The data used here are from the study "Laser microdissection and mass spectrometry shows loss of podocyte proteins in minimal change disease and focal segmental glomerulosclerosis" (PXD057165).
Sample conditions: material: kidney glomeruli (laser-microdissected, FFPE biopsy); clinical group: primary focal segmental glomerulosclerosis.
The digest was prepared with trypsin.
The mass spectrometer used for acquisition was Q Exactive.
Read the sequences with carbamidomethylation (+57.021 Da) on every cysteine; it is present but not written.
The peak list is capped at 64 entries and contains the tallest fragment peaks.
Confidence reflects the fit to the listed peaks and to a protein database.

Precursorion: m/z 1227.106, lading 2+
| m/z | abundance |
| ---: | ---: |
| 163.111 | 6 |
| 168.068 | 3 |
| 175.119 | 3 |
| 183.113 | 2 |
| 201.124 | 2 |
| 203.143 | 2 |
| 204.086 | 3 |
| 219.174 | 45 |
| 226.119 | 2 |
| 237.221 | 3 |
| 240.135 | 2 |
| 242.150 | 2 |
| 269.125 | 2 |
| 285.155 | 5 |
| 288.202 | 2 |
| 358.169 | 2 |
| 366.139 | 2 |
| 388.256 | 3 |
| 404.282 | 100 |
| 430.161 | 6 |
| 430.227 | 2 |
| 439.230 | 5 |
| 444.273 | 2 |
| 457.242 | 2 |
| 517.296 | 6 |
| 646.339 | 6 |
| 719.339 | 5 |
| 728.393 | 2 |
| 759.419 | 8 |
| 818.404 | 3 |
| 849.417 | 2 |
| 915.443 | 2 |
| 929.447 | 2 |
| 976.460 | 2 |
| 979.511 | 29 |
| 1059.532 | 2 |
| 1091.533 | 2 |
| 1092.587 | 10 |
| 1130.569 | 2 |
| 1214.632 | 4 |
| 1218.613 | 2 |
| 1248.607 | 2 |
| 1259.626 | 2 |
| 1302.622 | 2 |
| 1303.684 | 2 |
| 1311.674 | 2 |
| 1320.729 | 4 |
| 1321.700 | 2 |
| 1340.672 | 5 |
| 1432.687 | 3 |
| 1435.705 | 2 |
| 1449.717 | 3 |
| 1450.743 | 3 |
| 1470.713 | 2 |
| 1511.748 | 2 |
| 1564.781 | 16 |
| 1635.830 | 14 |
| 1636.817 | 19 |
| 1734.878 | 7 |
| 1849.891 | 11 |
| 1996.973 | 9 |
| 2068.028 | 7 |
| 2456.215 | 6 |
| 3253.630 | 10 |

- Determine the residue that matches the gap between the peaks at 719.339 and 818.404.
  A residue mass of 99.068, that of valine (V), matches the observed gap of 99.065.

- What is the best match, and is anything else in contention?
  VGQTAFDVADEDILGYLEELQK
Assignment confidence: 99%

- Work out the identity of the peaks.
  b3 (285.155), int(GQTA) (358.169), y3 (388.256), b5-H2O (439.230), b5 (457.242), y4 (517.296), y5 (646.339), b7 (719.339), y6 (759.419), b8 (818.404), y8 (979.511), y9 (1092.587), parent-NH3++ (1218.613), y11-NH3 (1303.684), y11 (1320.729), y13 (1564.781), y14 (1635.830), y15 (1734.878), y16 (1849.891), y17 (1996.973), y18 (2068.028)